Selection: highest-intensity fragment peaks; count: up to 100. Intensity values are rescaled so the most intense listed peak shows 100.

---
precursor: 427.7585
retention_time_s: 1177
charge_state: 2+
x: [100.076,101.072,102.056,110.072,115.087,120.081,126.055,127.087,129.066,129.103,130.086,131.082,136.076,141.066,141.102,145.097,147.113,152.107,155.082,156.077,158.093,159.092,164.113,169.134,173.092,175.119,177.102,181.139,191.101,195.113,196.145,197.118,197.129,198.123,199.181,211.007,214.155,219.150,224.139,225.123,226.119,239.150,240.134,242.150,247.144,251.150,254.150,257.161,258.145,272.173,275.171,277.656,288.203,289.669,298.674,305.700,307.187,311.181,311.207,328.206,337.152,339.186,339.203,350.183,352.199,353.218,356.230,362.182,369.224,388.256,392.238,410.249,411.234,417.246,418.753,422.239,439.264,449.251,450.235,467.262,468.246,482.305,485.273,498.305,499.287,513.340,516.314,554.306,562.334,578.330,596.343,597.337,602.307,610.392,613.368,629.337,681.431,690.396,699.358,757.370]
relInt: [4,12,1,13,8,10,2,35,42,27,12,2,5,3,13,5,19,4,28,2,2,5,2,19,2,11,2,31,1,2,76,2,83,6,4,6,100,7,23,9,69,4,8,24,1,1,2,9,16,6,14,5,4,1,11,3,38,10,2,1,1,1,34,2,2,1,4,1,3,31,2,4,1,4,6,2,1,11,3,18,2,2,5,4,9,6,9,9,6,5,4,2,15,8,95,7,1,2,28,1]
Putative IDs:
#1 QIPQIQK 0.99
PTMs: none
Formula: C38H67N11O11
Calculated mass: 853.5022 Da
Precursor error: +0.3 ppm
Intensity explained: 51%
Organism: Homo sapiens
Termini: one end was not made by the enzyme
Order not shown by the fragments: Q1-I2
Fragment ions:
a2: 214.155
y5: 613.368
int. PQ: 226.119
y5 2+: 307.187
b3: 339.203
y3: 388.256
y1-H2O: 129.103
b2: 242.150
b2-H2O: 224.139
y1: 147.113
b4: 467.262
y2-NH3: 258.145
y2: 275.171
a1: 101.072
y1-NH3: 130.086
y5-NH3 2+: 298.674
b4-H2O: 449.251
y2-H2O: 257.161
y4-NH3: 499.287
b2-NH3: 225.123
y4: 516.314
p-H2O 2+: 418.753
int. PQ-CO: 198.123
b5-H2O: 562.334
y4-H2O: 498.305
y5-NH3: 596.343
b4-NH3: 450.235
a3: 311.207
b6-H2O: 690.396
a4: 439.264

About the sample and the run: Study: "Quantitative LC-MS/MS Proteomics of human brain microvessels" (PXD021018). Sample: Homo sapiens. The sample: material: brain microvessels; extract: tryptic peptides (FASP). Peptides were generated by digestion with trypsin. Spectra were recorded on Q Exactive HF using HCD fragmentation.